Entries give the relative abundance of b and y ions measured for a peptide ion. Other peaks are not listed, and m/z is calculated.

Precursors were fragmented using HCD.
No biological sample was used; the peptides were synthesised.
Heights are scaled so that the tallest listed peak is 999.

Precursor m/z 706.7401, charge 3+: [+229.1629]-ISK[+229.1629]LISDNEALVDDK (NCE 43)
147.113,440 <y1+> | 262.140,739 <y2+> | 343.254,220 <b1+> | 377.167,310 <y3+> | 394.276,270 <b3++> | 430.286,60 <b2+> | 450.818,500 <b4++> | 476.235,90 <y4+> | 507.360,480 <b5++> | 550.876,150 <b6++>
589.319,30 <y5+> | 608.389,999 <b7++> | 665.411,739 <b8++> | 729.932,849 <b9++> | 765.451,320 <b10++> | 787.544,40 <b3+> | 821.993,20 <b11++> | 1013.712,20 <b5+> | 1215.771,20 <b7+>

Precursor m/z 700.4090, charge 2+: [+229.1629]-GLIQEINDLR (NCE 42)
175.119,320 <y1+> | 287.192,180 <b1+> | 288.203,999 <y2+> | 400.276,280 <b2+> | 403.230,20 <y3+> | 513.360,210 <b3+> | 517.273,10 <y4+> | 630.357,60 <y5+> | 641.418,170 <b4+> | 759.400,20 <y6+>
770.461,200 <b5+> | 883.545,30 <b6+> | 887.458,30 <y7+> | 997.588,20 <b7+> | 1000.542,30 <y8+> | 1112.615,60 <b8+> | 1113.626,50 <y9+>

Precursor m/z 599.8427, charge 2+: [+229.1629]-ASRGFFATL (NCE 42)
132.102,490 <y1+> | 233.150,999 <y2+> | 301.185,137 <b4++> | 301.207,235 <b1+> | 304.187,20 <y3+> | 374.719,313 <b5++> | 388.239,215 <b2+> | 448.253,627 <b6++> | 483.772,509 <b7++> | 534.295,294 <b8++>
544.340,78 <b3+> | 748.430,98 <b5+> | 811.446,39 <y7+> | 895.499,176 <b6+> | 898.478,98 <y8+> | 966.536,98 <b7+>

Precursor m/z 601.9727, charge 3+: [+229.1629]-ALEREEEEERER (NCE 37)
175.119,999 <y1+> | 230.635,30 <y3++> | 295.156,90 <y4++> | 301.207,100 <b1+> | 304.162,140 <y2+> | 350.221,140 <b4++> | 359.678,70 <y5++> | 414.291,120 <b2+> | 414.742,60 <b5++> | 424.199,60 <y6++>
460.263,70 <y3+> | 479.264,160 <b6++> | 488.720,60 <y7++> | 543.334,230 <b3+> | 543.785,110 <b7++> | 553.241,40 <y8++> | 589.305,80 <y4+> | 608.306,230 <b8++> | 631.292,70 <y9++> | 672.828,190 <b9++>
718.348,60 <y5+> | 750.878,240 <b10++> | 815.400,689 <b11++> | 847.390,50 <y6+> | 976.433,30 <y7+> | 1086.563,40 <b7+> | 1105.476,30 <y8+> | 1215.605,60 <b8+> | 1344.648,30 <b9+>

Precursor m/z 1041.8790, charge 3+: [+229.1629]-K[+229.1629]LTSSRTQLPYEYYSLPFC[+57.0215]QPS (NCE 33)
106.050,74 <y1+> | 203.103,999 <y2+> | 331.161,74 <y3+> | 491.192,49 <y4+> | 566.366,12 <b6++> | 587.428,99 <b1+> | 680.919,74 <b8++> | 700.512,25 <b2+> | 735.313,259 <y6+> | 737.461,160 <b9++>
801.560,25 <b3+> | 867.519,86 <b11++> | 932.041,370 <b12++> | 1013.572,271 <b13++> | 1095.104,259 <b14++> | 1138.620,703 <b15++> | 1195.162,382 <b16++> | 1317.223,49 <b18++> | 1397.238,25 <b19++> | 1473.915,37 <b9+>

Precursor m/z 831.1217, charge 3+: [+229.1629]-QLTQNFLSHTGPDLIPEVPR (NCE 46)
120.081,829 <imm. F> | 175.119,470 <y1+> | 272.172,460 <y2+> | 358.229,809 <b1+> | 371.240,350 <y3+> | 471.313,649 <b2+> | 572.361,529 <b3+> | 597.336,470 <y5+> | 700.419,569 <b4+> | 710.420,80 <y6+>
814.462,999 <b5+> | 823.504,470 <y7+> | 961.530,400 <b6+> | 1035.583,110 <y9+> | 1074.615,150 <b7+> | 1092.605,250 <y10+> | 1161.646,100 <b8+> | 1193.652,190 <y11+>

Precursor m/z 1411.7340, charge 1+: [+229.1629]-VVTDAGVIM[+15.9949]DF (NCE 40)
166.086,10 <y1+> | 281.113,10 <y2+> | 329.239,999 <b1+> | 428.307,490 <b2+> | 529.355,160 <b3+> | 644.382,959 <b4+> | 715.419,320 <b5+> | 772.440,559 <b6+> | 871.509,100 <b7+> | 984.593,20 <b8+>

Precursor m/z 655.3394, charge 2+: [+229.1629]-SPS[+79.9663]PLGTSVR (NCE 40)
175.119,909 <y1+> | 274.187,90 <y2+> | 317.202,999 <b1+> | 361.219,90 <y3+> | 414.255,40 <b2+> | 462.267,60 <y4+> | 519.289,200 <y5+> | 581.253,30 <b3+> | 632.373,70 <y6+> | 729.425,729 <y7+>

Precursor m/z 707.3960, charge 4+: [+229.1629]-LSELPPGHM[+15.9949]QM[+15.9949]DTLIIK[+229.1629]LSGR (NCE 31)
175.119,71 <y1+> | 530.803,285 <b8++> | 559.329,428 <b3+> | 604.321,143 <b9++> | 615.411,214 <y9++> | 635.348,143 <y14+++> | 654.355,71 <y15+++> | 668.350,71 <b10++> | 672.413,999 <b4+> | 672.924,71 <y10++>
719.057,214 <y17+++> | 746.442,143 <y11++> | 810.471,214 <y12++> | 883.989,143 <y13++> | 923.540,285 <b7+> | 1029.556,143 <y16++>